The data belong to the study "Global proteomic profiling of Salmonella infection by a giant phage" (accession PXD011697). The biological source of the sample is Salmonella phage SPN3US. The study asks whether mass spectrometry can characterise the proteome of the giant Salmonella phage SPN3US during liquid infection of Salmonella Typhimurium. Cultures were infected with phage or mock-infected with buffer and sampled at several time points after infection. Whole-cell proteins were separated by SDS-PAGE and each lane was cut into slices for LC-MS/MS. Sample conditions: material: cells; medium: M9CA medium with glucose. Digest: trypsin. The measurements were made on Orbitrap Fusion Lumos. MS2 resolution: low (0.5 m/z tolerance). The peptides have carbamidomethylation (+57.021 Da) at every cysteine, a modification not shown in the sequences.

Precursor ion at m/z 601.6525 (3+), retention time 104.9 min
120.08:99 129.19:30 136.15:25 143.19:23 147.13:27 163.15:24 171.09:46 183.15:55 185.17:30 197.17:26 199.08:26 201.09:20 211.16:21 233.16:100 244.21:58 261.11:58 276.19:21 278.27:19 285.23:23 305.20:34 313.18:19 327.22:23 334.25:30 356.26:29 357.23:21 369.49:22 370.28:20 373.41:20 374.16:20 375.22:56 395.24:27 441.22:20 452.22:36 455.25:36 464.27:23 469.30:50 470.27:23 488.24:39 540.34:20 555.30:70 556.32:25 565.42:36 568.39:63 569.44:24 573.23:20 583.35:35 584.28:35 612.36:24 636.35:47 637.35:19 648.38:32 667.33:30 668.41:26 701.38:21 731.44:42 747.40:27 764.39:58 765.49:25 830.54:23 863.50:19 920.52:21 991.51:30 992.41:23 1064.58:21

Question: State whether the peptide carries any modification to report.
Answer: No modifications to list.

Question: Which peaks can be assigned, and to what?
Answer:
- 120.08: immonium F
- 136.15: immonium Y
- 147.13: y1
- 233.16: a2
- 261.11: b2
- 276.19: y2
- 375.22: y3
- 488.24: y4
- 568.39: y10^2
- 731.44: y6
- 764.39: b13^2
- 830.54: y7

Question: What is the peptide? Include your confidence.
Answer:
  LFPYFGFTVENIVEK, confident, 99%

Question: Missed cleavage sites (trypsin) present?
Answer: None.